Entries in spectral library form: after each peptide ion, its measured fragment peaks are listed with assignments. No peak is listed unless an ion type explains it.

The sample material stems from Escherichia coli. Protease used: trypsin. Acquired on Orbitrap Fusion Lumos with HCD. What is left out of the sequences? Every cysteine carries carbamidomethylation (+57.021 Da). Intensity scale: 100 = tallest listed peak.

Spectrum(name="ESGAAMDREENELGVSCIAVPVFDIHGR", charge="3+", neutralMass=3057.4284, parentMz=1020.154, peak_list=[(175.119,3.9,"y1"),(369.201,4.1,"y3"),(470.756,13.2,"y8^2"),(482.286,3.9,"y4"),(745.320,4.9,"b14^2"),(794.852,6.3,"b15^2"),(838.369,9.1,"b16^2"),(843.453,3.3,"y7"),(909.381,4.2,"b17-H2O^2"),(918.387,3.6,"b17^2"),(940.504,100.0,"y8"),(974.929,4.7,"b18^2"),(1010.445,17.8,"b19^2"),(1014.155,7.9,"prec-H2O^3"),(1039.572,16.7,"y9"),(1050.972,3.6,"b20-H2O^2"),(1059.977,9.3,"b20^2"),(1110.610,30.4,"y10"),(1190.479,4.5,"b11"),(1223.696,8.5,"y11"),(1319.522,6.0,"b12"),(1383.725,5.0,"y12"),(1432.606,9.8,"b13"),(1470.757,7.4,"y13"),(1489.629,5.5,"b14"),(1588.696,11.5,"b15"),(1657.713,3.5,"b16-H2O")])
Confidence: very high

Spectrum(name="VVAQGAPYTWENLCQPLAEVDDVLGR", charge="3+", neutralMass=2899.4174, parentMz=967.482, peak_list=[(199.145,6.4,"b2"),(232.141,10.7,"y2"),(270.182,5.3,"b3"),(289.097,10.0,"internal CQ"),(299.172,4.7,"internal VAQ"),(345.225,8.1,"y3"),(398.241,6.9,"b4"),(411.225,4.6,"internal PLAE"),(444.294,7.9,"y4"),(509.273,4.6,"b6-NH3"),(526.300,24.4,"b6"),(559.322,4.9,"y5"),(592.321,24.6,"y11^2"),(647.345,5.5,"y12-H2O^2"),(674.349,12.1,"y6"),(736.367,4.4,"y13^2"),(773.417,16.5,"y7"),(786.418,4.6,"b8"),(791.339,6.7,"internal PYTWEN"),(902.460,24.9,"y8"),(973.498,26.5,"y9"),(1073.544,4.7,"b10"),(1086.583,8.1,"y10"),(1179.564,5.5,"y20-NH3^2"),(1183.635,100.0,"y11"),(1188.074,17.0,"y20^2"),(1202.588,6.3,"b11"),(1294.674,5.6,"y12-NH3"),(1311.695,13.9,"y12"),(1316.634,9.8,"b12"),(1429.717,12.2,"b13"),(1471.726,16.5,"y13"),(1717.807,9.5,"b15")])
Confidence: very high

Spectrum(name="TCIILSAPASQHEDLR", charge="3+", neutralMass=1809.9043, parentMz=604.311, peak_list=[(199.181,13.1,"internal II-CO"),(227.176,12.4,"internal II"),(249.099,12.8,"internal HE-H2O"),(262.086,83.8,"b2"),(267.110,14.9,"internal HE"),(288.204,44.4,"y2"),(375.171,56.0,"b3"),(488.256,22.9,"b4"),(526.762,72.8,"y9^2"),(562.280,29.7,"y10^2"),(662.339,100.0,"y12^2"),(718.881,91.3,"y13^2"),(775.423,91.4,"y14^2"),(884.424,12.2,"y7"),(1052.515,60.1,"y9"),(1210.584,15.6,"y11")])
Confidence: very high

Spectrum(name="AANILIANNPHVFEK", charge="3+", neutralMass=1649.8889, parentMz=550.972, peak_list=[(186.088,7.9,"internal AN"),(199.181,18.3,"internal IL-CO"),(200.140,20.7,"internal NI-CO"),(227.176,11.3,"internal IL"),(228.135,11.1,"internal NI"),(257.125,42.6,"b3"),(341.220,6.7,"internal NIL"),(342.215,26.6,"a4"),(370.210,28.1,"b4"),(423.225,10.6,"y3"),(466.268,7.3,"b5-NH3"),(483.295,13.2,"b5"),(492.750,10.5,"y8^2"),(528.269,40.1,"y9^2"),(545.299,8.5,"prec-NH3^3"),(584.811,74.2,"y10^2"),(632.841,7.3,"y11-NH3^2"),(641.353,100.0,"y11^2"),(697.895,13.7,"y12^2"),(754.917,19.9,"y13^2"),(756.406,25.7,"y6"),(870.449,7.3,"y7"),(984.492,13.5,"y8"),(1055.529,29.3,"y9"),(1168.613,6.9,"y10")])
Confidence: very high